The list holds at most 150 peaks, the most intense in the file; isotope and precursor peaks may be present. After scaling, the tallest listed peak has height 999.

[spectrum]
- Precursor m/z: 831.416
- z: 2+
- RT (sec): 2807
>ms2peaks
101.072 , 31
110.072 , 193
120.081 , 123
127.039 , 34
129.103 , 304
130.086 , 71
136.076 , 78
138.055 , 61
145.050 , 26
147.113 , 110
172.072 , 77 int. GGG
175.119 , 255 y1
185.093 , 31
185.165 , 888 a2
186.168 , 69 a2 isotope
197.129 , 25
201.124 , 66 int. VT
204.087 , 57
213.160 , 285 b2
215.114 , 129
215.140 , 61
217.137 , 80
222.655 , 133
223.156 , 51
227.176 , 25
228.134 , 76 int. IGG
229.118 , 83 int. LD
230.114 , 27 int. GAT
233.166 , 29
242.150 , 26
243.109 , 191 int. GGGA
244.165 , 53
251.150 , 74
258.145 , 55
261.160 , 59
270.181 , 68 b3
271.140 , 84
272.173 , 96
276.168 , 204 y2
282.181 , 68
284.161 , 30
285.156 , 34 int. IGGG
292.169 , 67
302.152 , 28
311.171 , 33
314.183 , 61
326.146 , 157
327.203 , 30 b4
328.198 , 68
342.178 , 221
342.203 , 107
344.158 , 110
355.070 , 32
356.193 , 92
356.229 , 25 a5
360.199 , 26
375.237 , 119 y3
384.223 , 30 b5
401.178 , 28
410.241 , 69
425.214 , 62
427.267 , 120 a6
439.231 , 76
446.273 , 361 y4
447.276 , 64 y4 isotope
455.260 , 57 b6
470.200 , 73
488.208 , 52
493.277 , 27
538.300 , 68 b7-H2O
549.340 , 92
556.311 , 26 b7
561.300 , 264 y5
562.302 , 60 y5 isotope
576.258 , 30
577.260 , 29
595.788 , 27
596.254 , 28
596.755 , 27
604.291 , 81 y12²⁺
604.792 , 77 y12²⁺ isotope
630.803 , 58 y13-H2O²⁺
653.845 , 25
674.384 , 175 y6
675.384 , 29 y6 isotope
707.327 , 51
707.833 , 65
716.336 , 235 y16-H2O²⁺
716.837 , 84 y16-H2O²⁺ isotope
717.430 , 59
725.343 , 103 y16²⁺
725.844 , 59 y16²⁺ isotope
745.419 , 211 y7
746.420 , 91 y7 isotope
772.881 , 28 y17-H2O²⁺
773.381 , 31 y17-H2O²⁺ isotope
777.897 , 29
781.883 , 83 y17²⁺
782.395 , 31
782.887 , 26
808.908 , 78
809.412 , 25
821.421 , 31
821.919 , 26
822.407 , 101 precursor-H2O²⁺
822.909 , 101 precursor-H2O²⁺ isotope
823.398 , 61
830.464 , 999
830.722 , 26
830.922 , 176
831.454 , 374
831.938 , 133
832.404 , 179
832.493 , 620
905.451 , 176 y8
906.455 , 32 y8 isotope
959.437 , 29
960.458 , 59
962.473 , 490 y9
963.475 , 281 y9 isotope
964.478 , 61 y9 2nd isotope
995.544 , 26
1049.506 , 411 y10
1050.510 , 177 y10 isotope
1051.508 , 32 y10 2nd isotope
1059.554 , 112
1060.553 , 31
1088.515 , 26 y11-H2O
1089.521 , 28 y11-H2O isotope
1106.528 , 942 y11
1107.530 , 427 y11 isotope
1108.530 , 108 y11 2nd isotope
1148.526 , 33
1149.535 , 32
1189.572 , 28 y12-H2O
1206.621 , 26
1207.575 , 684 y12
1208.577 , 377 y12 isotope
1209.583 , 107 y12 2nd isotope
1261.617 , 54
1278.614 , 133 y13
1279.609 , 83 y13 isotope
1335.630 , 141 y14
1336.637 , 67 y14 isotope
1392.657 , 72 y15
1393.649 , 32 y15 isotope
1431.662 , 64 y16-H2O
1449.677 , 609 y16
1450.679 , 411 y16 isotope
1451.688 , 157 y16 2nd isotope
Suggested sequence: VIGGGATGSGC(+57.02)ALDAVTR, 99%
PTMs: carbamidomethylation on C11
Chemical formula: C67H116N22O25S
Calculated monoisotopic mass: 1660.8203 Da
Protein match: Glycerol-3-phosphate dehydrogenase, mitochondrial (GPD2, P43304)
Protein positions: 74-91
Species: Homo sapiens
Observed mass: 1660.817 Da

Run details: This sample is of Homo sapiens origin. Conditions of this sample: material: bladder tissue; method: LC-MS/MS, Q Exactive HF. These are HCD spectra.